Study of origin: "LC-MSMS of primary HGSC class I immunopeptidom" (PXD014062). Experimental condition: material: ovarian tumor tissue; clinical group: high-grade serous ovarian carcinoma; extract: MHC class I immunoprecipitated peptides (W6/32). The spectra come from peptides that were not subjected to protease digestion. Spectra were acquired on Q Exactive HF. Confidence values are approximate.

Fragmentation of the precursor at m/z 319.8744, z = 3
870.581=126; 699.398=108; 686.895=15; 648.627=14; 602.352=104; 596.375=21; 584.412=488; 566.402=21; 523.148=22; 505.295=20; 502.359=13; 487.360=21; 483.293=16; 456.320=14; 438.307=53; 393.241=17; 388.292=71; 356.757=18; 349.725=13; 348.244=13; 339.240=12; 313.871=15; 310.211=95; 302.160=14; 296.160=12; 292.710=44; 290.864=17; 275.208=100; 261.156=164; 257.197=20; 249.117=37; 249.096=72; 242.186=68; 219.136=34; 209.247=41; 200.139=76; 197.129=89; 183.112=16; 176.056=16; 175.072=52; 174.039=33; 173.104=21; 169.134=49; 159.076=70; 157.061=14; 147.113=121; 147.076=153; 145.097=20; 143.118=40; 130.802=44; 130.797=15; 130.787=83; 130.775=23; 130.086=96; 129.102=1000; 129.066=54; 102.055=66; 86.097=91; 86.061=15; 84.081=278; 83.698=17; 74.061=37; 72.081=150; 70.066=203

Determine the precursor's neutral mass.
Applying (m/z − 1.00728) × 3 yields 956.601 Da.

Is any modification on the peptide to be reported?
Nope.

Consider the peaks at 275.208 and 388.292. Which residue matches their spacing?
Gap 113.084: leucine or isoleucine (L/I), residue mass 113.084.

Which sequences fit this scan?
SSAKPVIKK
Probability correct: 0.99

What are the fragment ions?
70.07 immonium P | 72.08 immonium V | 74.06 y1 2+ | 84.08 immonium K-NH3 | 86.10 immonium L/I | 129.10 y1-H2O | 130.09 y1-NH3 | 147.08 a2 | 147.11 y1 | 157.06 b2-H2O | 175.07 b2 | 257.20 y2-H2O | 275.21 y2 | 290.86 y8 3+ | 292.71 y5 2+ | 310.21 internal-PVI | 313.87 p-H2O 3+ | 348.24 y6-NH3 2+ | 356.76 y6 2+ | 388.29 y3 | 438.31 internal-KPVI | 487.36 y4 | 584.41 y5 | 870.58 y8